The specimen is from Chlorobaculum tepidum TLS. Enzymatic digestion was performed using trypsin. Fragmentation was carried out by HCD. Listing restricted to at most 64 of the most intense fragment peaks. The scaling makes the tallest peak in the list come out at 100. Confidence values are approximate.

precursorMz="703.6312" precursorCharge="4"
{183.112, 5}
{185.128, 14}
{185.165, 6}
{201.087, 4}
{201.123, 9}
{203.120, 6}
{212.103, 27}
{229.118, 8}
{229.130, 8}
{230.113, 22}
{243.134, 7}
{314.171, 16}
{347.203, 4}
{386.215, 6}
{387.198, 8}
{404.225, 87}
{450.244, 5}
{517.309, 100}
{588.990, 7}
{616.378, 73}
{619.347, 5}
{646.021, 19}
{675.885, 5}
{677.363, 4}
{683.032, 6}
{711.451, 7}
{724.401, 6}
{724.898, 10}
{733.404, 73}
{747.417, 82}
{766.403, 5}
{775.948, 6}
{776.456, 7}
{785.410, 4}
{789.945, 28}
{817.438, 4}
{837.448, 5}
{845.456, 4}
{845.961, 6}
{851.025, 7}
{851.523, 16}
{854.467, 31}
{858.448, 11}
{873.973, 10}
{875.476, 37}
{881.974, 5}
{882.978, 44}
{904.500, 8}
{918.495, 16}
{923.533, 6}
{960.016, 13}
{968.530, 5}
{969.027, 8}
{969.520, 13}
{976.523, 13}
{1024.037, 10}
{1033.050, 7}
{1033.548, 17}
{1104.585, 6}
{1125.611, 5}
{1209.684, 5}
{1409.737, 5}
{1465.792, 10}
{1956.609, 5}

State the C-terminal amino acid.
R, that is, arginine.

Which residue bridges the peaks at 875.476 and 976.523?
The two peaks differ by 101.047; this matches threonine (T), residue mass 101.048.

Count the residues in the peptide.
Number of residues: 26.

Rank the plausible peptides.
IAELKRPDLNSIDLEGATQMVIGTAR (confidence 0.99)

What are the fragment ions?
  183.11 internal-SI-18
  185.13 b2
  201.09 internal-AE
  201.12 internal-SI
  212.10 internal-TQ-18
  229.12 internal-DL
  229.13 y2-17
  230.11 internal-TQ
  243.13 internal-EL
  314.17 b3
  347.20 y3
  386.22 y4-18
  387.20 y4-17
  404.23 y4
  517.31 y5
  588.99 b16^3
  616.38 y6
  619.35 b11^2
  675.89 b12^2
  711.45 b6
  724.40 b13-18^2
  724.90 b13-17^2
  733.40 b13^2
  747.42 y7
  789.95 b14^2
  845.46 b15-18^2
  845.96 b15-17^2
  854.47 b15^2
  858.45 y8-17
  873.97 b16-18^2
  875.48 y8
  882.98 b16^2
  918.50 b17^2
  923.53 b8
  960.02 b18-18^2
  969.03 b18^2
  976.52 y9
  1024.04 b19-18^2
  1033.05 b19^2
  1033.55 b19^2 13C
  1104.59 y11
  1465.79 b13

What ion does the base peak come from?
The peak at m/z 517.309 belongs to y5, i.e. the last 5 residues (IGTAR), charge 1+.